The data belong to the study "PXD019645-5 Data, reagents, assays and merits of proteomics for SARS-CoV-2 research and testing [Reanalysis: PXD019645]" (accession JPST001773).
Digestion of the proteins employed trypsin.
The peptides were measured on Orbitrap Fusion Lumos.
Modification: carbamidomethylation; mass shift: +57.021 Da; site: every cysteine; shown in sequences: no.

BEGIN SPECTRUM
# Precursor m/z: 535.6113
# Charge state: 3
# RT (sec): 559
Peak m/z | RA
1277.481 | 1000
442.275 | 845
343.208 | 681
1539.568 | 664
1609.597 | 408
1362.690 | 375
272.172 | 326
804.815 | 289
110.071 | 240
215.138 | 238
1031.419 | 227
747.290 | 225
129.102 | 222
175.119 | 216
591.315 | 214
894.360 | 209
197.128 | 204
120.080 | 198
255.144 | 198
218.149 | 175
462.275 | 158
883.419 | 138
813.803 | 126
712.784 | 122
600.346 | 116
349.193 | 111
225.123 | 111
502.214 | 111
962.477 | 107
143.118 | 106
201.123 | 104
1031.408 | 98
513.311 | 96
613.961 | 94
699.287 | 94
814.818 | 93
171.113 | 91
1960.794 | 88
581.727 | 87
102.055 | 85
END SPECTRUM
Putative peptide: ELSNAKEELELMAK
Assignment confidence: strong, 90%
Also possible: none found
Modified residues: none | Calculated mass: 1603.8127 Da | Neutral mass: 1603.812 Da | Residues the ladder does not order: E1-L2, S3-K6, E7-L9, A13-K14
Fragment assignments:
102.055 a1
129.102 y1-18
201.123 y2-17
215.138 a2
218.149 y2
225.123 b2-18
349.193 y3
462.275 y4
591.315 y5
883.419 b8-18
962.477 y8
1362.690 y12